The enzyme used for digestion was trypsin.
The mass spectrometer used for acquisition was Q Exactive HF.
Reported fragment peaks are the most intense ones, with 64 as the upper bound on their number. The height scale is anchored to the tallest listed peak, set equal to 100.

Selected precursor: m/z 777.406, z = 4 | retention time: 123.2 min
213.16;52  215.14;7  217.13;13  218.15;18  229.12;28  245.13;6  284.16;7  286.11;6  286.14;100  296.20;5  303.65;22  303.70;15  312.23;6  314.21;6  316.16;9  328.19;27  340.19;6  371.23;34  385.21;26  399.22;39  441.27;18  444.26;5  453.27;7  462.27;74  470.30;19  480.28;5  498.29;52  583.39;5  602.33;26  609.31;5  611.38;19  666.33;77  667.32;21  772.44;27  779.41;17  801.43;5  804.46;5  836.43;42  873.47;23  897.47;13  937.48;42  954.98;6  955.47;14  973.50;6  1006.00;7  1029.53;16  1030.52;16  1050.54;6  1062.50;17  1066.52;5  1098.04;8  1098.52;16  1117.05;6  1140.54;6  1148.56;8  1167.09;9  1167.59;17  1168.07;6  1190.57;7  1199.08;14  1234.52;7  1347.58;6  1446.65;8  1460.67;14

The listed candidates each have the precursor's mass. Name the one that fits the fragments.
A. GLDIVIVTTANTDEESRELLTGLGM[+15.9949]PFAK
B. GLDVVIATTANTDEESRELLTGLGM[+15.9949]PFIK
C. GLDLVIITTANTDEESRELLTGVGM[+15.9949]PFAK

GLDIVIVTTANTDEESRELLTGLGM[+15.9949]PFAK, candidate A. A count of matched b and y ions gives 16 for A, 2 for B and 8 for C.

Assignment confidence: 99%
What each peak is: {"b3": 286.14, "y6": 666.33, "y4": 462.27, "b5": 498.29, "internal IV": 213.16, "y8": 836.43, "y9": 937.48, "b4": 399.22, "a4": 371.23, "internal LD": 229.12, "internal DIV": 328.19, "y8-CH4SO": 772.44, "y6-CH4SO": 602.33, "b6": 611.38, "a5": 470.30, "internal LDIV": 441.27, "y2": 218.15, "y22-CH4SO++ M+1": 1167.59, "y7": 779.41, "y22++": 1199.08, "y16++": 897.47, "internal PF-CO": 217.13, "internal PFA": 316.16, "y22-CH4SO++": 1167.09, "y20++": 1098.04, "y21++": 1148.56, "internal LT": 215.14, "y22-NH3++": 1190.57, "internal PF": 245.13, "internal VIV": 312.23, "internal IVT": 314.21, "y17++": 954.98, "internal IVT-H2O": 296.20, "y5": 609.31, "b5-H2O": 480.28}